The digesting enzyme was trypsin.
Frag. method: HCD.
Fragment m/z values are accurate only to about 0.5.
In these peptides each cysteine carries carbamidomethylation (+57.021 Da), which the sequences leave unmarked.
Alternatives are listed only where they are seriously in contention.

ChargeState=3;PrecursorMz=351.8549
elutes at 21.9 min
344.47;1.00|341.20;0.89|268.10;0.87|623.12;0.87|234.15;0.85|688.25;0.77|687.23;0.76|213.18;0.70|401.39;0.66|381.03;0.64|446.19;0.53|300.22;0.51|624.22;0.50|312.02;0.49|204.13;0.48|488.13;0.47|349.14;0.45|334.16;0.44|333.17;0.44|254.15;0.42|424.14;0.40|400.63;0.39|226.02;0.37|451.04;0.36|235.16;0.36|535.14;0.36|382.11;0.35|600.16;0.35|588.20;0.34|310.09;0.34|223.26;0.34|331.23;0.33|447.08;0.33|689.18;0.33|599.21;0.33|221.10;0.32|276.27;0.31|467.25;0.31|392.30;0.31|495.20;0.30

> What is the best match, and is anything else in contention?
GPVLAQM(+15.99)HGK
How sure: 95%

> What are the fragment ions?
y2: 204.13
b3: 254.15
y3: 341.20
y6^2+: 344.47
y7^2+: 400.63
y4: 488.13
y6: 687.23

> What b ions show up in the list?
b3.

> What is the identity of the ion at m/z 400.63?
The ion at m/z 400.63 is y7^2+, corresponding to the last 7 residues (LAQMHGK), charge 2+.